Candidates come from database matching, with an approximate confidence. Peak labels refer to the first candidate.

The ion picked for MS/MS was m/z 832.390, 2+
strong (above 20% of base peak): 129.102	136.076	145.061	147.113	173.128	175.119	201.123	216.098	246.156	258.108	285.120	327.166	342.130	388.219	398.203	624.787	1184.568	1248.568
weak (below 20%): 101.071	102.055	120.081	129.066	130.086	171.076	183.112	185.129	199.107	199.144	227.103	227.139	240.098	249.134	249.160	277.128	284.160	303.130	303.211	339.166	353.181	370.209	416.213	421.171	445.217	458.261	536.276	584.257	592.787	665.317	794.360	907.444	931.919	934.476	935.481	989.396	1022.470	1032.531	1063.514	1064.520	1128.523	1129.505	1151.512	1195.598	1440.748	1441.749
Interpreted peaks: imm(E) = 102.055, y1-H2O = 129.102, y1-NH3 = 130.086, y1 = 147.113, a2 = 173.128, b2-H2O = 183.112, b2 = 201.123, internal SGA = 216.098, b4-H2O = 327.166, internal PED = 342.130, a5 = 388.219, b5-H2O = 398.203, b5 = 416.213, y7-H2O++ = 445.217, y4 = 536.276, internal PEDLE = 584.257, y10-CH4SO++ = 592.787, y10++ = 624.787, y5 = 665.317, y6 = 794.360, y7 = 907.444, y8 = 1022.470, y9 = 1151.512, y10-CH4SO = 1184.568, y10 = 1248.568
Sequences that fit:
#1 SLSGAPEDLEEM(ox)EIK (0.99)
Modifications: oxidation on M12
Formula: C69H114N16O29S
Cleavages seen: 9 of 14
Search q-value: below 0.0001
Measured neutral mass: 1662.765 Da

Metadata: Sample organism: Drosophila melanogaster. The proteins had been digested by trypsin. Instrument and fragmentation method: Q Exactive, HCD.